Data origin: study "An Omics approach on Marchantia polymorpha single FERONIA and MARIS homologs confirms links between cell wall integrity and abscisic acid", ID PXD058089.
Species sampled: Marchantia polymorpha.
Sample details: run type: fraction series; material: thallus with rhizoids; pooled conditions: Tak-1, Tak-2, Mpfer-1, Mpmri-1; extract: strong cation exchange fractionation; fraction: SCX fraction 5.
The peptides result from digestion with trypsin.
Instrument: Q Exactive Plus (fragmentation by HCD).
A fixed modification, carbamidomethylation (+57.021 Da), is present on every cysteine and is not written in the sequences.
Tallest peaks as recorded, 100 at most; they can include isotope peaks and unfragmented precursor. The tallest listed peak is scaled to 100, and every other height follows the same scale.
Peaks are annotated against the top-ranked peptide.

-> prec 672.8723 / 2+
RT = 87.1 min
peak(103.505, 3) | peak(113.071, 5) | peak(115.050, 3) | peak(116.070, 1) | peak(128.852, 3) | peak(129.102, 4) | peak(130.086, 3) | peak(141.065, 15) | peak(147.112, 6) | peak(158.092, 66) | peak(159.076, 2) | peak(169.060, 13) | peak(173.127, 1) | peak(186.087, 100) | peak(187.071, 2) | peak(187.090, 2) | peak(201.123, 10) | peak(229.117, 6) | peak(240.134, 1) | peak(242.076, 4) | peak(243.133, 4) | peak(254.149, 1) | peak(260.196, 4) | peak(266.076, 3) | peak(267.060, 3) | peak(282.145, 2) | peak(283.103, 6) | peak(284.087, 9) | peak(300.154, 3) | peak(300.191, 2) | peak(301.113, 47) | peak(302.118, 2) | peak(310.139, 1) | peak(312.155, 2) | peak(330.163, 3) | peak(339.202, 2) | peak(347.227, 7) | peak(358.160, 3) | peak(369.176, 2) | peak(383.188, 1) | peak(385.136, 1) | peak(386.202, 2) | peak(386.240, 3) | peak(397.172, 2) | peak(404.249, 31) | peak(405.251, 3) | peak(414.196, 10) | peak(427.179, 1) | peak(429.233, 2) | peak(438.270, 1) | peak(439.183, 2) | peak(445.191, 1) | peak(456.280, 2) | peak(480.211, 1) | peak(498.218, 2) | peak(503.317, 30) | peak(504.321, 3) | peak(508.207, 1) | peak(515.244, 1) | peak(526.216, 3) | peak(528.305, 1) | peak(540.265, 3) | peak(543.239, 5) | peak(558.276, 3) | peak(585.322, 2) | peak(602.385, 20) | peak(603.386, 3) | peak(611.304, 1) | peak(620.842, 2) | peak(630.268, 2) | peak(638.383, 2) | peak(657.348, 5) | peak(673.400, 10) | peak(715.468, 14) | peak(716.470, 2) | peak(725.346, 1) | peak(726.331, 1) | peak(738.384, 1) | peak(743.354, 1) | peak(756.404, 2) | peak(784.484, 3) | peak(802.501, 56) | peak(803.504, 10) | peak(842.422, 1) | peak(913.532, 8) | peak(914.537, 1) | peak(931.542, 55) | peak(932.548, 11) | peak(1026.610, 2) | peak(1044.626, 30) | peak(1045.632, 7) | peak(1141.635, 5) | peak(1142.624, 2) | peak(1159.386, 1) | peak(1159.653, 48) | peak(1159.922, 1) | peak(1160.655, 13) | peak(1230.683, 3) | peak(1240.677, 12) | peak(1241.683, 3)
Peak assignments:
- y1+, 147.112
- y2+, 260.196
- y3+, 347.227
- y4+, 404.249
- y5+, 503.317
- y6+, 602.385
- y7+, 715.468
- y8+, 802.501
- y9+, 931.542
- y10+, 1044.626
- y11+, 1159.653
- y12+, 1230.683
- b2+, 186.087
- b3+, 301.113
- b4+, 414.196
- b5+, 543.239
- b6+, 630.268
- b7+, 743.354
- b8+, 842.422
- y1-H2O+, 129.102
- y1-NH3+, 130.086
- y4-H2O+, 386.240
- y8-H2O+, 784.484
- y9-H2O+, 913.532
- y10-H2O+, 1026.610
- y11-H2O+, 1141.635
- y11-NH3+, 1142.624
- b2-NH3+, 169.060
- b3-H2O+, 283.103
- b3-NH3+, 284.087
- b4-NH3+, 397.172
- b5-NH3+, 526.216
- b7-H2O+, 725.346
- b7-NH3+, 726.331
- a2+, 158.092
- a4+, 386.202
- a5+, 515.244
- AD-CO internal, 159.076
- SL-CO internal, 173.127
- AD internal, 187.071
- SL internal, 201.123
- DL internal, 229.117
- LE internal, 243.133
- ADL internal, 300.154
- SLV internal, 300.191
- LES-H2O internal, 312.155
- LES internal, 330.163
- DLE internal, 358.160
- ESLV internal, 429.233
- DLES internal, 445.191
- b2+ iso1, 187.090
- b3+ iso1, 302.118
- y4+ iso1, 405.251
- y5+ iso1, 504.321
- y6+ iso1, 603.386
- y7+ iso1, 716.470
- y8+ iso1, 803.504
- y9-H2O+ iso1, 914.537
- y9+ iso1, 932.548
- y10+ iso1, 1045.632
- y11+ iso1, 1160.655
Sequence: NADLESLVVGSLK
Estimated confidence: 0.99
Alternatives: none found
PTMs: none | Molecular formula: C58H101N15O21 | Theoretical neutral mass: 1343.7296 Da | Mass error: +0.3 ppm | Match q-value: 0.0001 | Precursor neutral mass: 1343.730 Da